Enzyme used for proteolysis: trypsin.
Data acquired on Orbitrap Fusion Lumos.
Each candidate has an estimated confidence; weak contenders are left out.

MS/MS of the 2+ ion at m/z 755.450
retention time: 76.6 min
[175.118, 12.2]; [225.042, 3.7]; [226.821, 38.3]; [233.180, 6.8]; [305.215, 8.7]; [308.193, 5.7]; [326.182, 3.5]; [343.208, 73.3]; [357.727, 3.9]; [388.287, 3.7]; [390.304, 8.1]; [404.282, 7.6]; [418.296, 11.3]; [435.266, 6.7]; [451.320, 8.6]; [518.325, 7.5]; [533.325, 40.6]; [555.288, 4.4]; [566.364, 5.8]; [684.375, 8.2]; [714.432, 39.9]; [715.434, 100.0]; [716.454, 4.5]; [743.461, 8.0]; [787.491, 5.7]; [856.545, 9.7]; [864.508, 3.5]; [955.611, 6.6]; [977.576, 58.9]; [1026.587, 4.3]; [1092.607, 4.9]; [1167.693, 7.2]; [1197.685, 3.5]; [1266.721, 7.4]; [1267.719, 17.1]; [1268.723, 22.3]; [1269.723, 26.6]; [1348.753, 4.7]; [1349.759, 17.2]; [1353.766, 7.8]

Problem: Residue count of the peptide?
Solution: Number of residues: 11.

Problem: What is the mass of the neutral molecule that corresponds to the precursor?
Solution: Result 1508.885 Da; calc: (m/z − 1.00728) × 2.

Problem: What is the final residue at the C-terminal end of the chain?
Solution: Residue: arginine (R).

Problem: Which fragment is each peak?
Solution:
y1 +R: 175.118
y3 +PA: 343.208
y5 +PD: 555.288
y9: 977.576
y10 +D: 1092.607
b1 +[TMTpro]-I: 418.296
b2 +D: 533.325
b4 +PI: 743.461
b5 +L: 856.545
b6 +V: 955.611
b8 +PD: 1167.693
y3-NH3: 326.182
a1: 390.304
whole tag: 305.215

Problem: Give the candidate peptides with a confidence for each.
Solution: {"[TMTpro]-IDPILVPDPAR": "firm, 99%"}

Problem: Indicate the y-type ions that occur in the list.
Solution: y1, y3, y5, y9 and y10.